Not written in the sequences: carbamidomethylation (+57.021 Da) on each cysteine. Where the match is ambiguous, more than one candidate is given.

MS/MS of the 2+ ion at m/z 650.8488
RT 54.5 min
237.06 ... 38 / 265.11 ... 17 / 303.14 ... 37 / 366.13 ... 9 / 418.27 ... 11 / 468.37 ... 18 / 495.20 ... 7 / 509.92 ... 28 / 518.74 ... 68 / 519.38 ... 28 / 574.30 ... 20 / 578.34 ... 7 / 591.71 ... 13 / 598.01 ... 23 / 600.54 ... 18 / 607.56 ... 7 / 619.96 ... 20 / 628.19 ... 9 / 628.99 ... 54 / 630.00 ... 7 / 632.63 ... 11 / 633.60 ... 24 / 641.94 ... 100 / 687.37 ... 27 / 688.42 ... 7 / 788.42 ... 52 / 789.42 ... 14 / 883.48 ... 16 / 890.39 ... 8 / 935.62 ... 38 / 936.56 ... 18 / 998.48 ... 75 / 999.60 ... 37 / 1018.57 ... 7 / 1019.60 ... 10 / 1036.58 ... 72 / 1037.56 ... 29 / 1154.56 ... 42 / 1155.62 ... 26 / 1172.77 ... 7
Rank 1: TYTFTIRDGVK
Posterior probability: 99%
Could also be: -
PTMs: none | Error: +0.6 ppm | Intensity explained: 79% | Backbone bonds with an ion: 9 of 10 | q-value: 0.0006 | Species: Bacillus subtilis
Fragment matches:
237.06 ... 38 [a2+] / 265.11 ... 17 [b2+] / 303.14 ... 37 [y3+] / 366.13 ... 9 [b3+] / 418.27 ... 11 [y4+] / 468.37 ... 18 [y8++] / 495.20 ... 7 [b4-H2O+] / 509.92 ... 28 [y9-H2O++] / 518.74 ... 68 [y9++] / 519.38 ... 28 [unassigned] / 574.30 ... 20 [y5+] / 578.34 ... 7 [unassigned] / 591.71 ... 13 [unassigned] / 598.01 ... 23 [unassigned] / 600.54 ... 18 [y10++] / 607.56 ... 7 [unassigned] / 619.96 ... 20 [unassigned] / 628.19 ... 9 [unassigned] / 628.99 ... 54 [unassigned] / 630.00 ... 7 [unassigned] / 632.63 ... 11 [unassigned] / 633.60 ... 24 [unassigned] / 641.94 ... 100 [precursor-H2O++] / 687.37 ... 27 [y6+] / 688.42 ... 7 [y6+ isotope] / 788.42 ... 52 [y7+] / 789.42 ... 14 [y7+ isotope] / 883.48 ... 16 [b7+] / 890.39 ... 8 [unassigned] / 935.62 ... 38 [y8+] / 936.56 ... 18 [y8+ isotope] / 998.48 ... 75 [b8+] / 999.60 ... 37 [b8+ isotope] / 1018.57 ... 7 [y9-H2O+] / 1019.60 ... 10 [y9-NH3+] / 1036.58 ... 72 [y9+] / 1037.56 ... 29 [y9+ isotope] / 1154.56 ... 42 [b10+] / 1155.62 ... 26 [b10+ isotope] / 1172.77 ... 7 [unassigned]

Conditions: The sample analysed here came from Bacillus subtilis subsp. subtilis str. 168. Sample details: strain: 168 trp+; material: cells; extract: Lys-C digest; method: LTQ Orbitrap Elite, CID. The fragmentation method was CID. Fragment tolerance: 0.5 m/z.